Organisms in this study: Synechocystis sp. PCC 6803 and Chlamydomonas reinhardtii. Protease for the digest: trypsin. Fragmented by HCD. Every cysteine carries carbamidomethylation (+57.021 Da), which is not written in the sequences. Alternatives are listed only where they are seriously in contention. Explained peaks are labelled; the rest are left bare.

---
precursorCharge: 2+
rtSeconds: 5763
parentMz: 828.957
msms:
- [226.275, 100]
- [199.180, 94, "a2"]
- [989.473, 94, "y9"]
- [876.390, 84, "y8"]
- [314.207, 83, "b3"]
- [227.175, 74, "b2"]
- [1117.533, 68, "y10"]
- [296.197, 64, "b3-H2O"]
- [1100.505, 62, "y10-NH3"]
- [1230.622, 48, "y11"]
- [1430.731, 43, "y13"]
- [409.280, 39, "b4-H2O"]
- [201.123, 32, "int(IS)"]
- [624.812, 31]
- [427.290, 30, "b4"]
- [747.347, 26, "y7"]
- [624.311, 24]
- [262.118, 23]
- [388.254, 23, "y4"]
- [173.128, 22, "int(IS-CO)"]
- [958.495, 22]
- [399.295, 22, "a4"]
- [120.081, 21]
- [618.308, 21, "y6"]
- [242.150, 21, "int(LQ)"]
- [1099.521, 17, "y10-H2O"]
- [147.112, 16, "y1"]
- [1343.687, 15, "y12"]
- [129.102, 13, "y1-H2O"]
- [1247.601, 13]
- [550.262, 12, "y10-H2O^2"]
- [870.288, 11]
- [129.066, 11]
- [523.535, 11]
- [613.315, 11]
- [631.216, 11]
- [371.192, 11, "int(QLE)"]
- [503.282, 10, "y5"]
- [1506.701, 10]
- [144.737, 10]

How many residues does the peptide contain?
Residues: 15.

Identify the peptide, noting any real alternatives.
1) LISLLQLEEDDAAVK | very strong, 99%

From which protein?
Uncharacterized protein (CHLRE_02g081250v5, A0A2K3E0L8, Chlamydomonas reinhardtii), residues 140 to 154.